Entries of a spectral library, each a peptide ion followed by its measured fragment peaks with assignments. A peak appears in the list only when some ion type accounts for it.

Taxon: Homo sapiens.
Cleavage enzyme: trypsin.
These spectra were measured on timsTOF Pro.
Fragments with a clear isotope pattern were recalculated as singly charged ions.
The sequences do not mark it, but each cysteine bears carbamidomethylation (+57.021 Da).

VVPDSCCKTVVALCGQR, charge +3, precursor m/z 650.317
360.201 4 y3
520.222 6 y4
633.313 19 y5
704.352 23 y6
803.421 18 y7
827.383 4 y14^2+
916.427 6 y16-H2O^2+
1003.532 7 y9
1538.714 9 y13
1750.812 100 y15
Assignment confidence: 0.99